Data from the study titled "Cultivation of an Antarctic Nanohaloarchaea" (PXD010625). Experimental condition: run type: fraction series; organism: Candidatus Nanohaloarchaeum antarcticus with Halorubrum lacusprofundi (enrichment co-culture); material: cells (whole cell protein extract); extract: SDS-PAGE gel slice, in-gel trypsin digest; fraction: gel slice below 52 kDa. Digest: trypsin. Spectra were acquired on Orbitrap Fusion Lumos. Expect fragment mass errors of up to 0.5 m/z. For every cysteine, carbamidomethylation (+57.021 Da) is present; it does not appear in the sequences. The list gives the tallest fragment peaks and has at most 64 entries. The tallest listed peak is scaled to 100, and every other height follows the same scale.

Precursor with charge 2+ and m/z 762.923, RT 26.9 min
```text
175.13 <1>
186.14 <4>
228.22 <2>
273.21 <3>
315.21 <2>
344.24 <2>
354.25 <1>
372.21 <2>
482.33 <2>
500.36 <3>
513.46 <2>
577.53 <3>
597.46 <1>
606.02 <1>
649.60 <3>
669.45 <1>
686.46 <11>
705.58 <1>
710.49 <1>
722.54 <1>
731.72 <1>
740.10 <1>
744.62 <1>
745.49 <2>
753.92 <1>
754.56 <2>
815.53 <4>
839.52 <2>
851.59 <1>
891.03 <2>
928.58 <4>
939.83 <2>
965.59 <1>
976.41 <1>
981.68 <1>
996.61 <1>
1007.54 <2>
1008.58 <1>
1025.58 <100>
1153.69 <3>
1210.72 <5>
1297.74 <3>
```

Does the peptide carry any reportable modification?
Nope.

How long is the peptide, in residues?
Number of residues: 15.

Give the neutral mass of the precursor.
1523.831 Da, calculated as (m/z − 1.00728) × 2.

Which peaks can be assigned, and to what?
175.13 [y1 +R], 686.46 [y6], 815.53 [y7 +E], 928.58 [y8 +I], 1025.58 [y9 +P], 513.46 [y9(2+)], 1153.69 [y10 +K], 577.53 [y10(2+)], 1210.72 [y11 +G], 1297.74 [y12 +S], 649.60 [y12(2+)], 228.22 [b3 +GGL], 315.21 [b4 +S], 372.21 [b5 +G], 500.36 [b6 +K], 710.49 [b8 +PI], 839.52 [b9 +E], 1007.54 [y9-18], 354.25 [b5-18], 482.33 [b6-18]

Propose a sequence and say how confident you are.
- GGLSGKPIEPIATER (very strong, 99%)

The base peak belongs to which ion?
Ion: y9. m/z: 1025.58. Corresponds to the last 9 residues (PIEPIATER), charge 1+.

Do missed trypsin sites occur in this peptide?
Zero.

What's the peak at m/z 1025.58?
m/z 1025.58 is assigned as y9, that is, the last 9 residues (PIEPIATER), charge 1+.